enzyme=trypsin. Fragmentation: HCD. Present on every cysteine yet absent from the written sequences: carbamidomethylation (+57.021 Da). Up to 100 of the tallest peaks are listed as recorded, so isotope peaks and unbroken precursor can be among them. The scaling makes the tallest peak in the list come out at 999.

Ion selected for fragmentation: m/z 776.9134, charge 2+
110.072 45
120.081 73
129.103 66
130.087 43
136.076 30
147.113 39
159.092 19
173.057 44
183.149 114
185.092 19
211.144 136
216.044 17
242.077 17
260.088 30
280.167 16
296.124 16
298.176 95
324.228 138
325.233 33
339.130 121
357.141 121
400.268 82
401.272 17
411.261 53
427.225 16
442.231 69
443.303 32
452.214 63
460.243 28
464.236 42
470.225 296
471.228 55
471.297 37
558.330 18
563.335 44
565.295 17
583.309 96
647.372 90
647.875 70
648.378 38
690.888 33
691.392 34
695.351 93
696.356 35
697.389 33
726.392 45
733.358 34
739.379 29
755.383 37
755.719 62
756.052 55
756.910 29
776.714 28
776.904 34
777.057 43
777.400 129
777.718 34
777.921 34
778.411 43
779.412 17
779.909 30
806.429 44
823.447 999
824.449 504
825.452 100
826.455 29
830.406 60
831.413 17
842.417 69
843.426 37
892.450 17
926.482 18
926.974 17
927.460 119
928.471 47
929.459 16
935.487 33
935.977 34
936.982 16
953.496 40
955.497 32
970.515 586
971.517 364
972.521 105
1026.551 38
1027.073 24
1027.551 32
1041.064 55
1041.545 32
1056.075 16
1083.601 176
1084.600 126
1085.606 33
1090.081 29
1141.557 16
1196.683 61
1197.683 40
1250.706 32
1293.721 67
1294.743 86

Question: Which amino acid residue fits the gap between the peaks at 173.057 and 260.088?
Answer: Observed 87.031, residue mass 87.032, matched to serine (S).

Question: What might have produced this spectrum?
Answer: [+43.0058]-ESPLLFPYYPRK (99%)

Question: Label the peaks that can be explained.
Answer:
147.113 y1
400.268 y3
563.335 y4
726.392 y5
823.447 y6
970.515 y7
1083.601 y8
1196.683 y9
647.372 y10(2+)
690.888 y11(2+)
173.057 b1
260.088 b2
357.141 b3
470.225 b4
583.309 b5
129.103 y1-H2O
130.087 y1-NH3
953.496 y7-NH3
242.077 b2-H2O
339.130 b3-H2O
452.214 b4-H2O
565.295 b5-H2O
695.351 b11-NH3(2+)
442.231 a4
183.149 int(PL-CO)
185.092 int(SP)
211.144 int(PL)
280.167 int(SPL-H2O)
298.176 int(SPL)
324.228 int(PLL)
411.261 int(SPLL)
471.297 int(PLLF)
120.081 imm(F)
136.076 imm(Y)
325.233 int(PLL)+i
401.272 y3+i
471.228 b4+i
647.875 y10(2+)+i
648.378 y10(2+)+2i
691.392 y11(2+)+i
824.449 y6+i
825.452 y6+2i
826.455 y6+3i
971.517 y7+i
972.521 y7+2i
1084.600 y8+i
1085.606 y8+2i
1197.683 y9+i